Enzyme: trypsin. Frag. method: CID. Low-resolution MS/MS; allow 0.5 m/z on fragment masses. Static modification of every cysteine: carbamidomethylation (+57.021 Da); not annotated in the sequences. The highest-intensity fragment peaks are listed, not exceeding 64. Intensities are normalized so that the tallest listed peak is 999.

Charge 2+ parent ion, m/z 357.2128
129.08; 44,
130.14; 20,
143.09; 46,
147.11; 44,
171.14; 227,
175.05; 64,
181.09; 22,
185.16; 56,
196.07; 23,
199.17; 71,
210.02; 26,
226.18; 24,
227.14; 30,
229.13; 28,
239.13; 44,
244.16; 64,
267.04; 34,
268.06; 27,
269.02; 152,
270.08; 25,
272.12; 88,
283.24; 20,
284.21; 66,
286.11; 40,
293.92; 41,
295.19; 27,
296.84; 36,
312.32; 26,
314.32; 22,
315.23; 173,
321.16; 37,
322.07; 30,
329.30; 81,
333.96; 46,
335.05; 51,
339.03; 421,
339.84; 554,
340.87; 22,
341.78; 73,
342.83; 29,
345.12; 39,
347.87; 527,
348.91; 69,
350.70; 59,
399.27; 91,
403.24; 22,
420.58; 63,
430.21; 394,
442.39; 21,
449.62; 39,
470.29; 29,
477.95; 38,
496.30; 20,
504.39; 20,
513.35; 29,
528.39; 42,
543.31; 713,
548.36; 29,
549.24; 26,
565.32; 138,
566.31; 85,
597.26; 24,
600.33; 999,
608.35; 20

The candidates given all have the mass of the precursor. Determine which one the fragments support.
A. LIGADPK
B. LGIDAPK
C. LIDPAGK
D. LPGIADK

(B)
Matching b and y ions: 7 for A, 11 for B, 5 for C and 3 for D.

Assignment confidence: 99%
Peak identities:
y1-H2O: 129.08
a2: 143.09
y1: 147.11
b2: 171.14
y2-H2O: 226.18
y2-NH3: 227.14
y2: 244.16
y5^2: 272.12
b3: 284.21
y3: 315.23
precursor-H2O^2: 347.87
b4: 399.27
y4: 430.21
b5: 470.29
y5: 543.31
y6: 600.33